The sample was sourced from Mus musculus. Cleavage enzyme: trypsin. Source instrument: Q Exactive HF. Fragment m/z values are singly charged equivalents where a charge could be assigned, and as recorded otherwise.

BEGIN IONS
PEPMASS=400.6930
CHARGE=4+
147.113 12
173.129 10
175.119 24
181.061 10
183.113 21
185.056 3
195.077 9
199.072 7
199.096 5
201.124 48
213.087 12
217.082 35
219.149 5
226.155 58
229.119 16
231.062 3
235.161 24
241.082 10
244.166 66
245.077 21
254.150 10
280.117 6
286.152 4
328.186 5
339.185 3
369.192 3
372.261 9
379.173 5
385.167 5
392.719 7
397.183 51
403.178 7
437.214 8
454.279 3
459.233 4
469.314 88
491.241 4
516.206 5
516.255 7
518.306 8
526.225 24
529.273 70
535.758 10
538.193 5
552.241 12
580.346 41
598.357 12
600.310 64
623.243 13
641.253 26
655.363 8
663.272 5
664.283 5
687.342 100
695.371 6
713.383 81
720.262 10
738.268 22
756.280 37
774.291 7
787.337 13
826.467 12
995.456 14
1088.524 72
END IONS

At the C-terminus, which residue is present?
K, lysine.

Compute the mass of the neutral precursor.
Multiplying (m/z − 1.00728) by 4 gives a neutral mass of 1598.743 Da.

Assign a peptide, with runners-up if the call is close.
EEREDDIDEPKPK (99%)

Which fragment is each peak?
{"147.113": "y1", "199.096": "b3-H2O++", "226.155": "y2-H2O", "235.161": "y4++", "241.082": "b2-H2O", "244.166": "y2", "372.261": "y3", "397.183": "b3-H2O", "469.314": "y4", "516.206": "internal-REDD", "526.225": "b4-H2O", "580.346": "y5-H2O", "598.357": "y5", "641.253": "b5-H2O", "695.371": "y6-H2O", "713.383": "y6", "756.280": "b6-H2O", "774.291": "b6", "826.467": "y7"}

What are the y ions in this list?
y1, y2, y3, y4, y5, y6 and y7.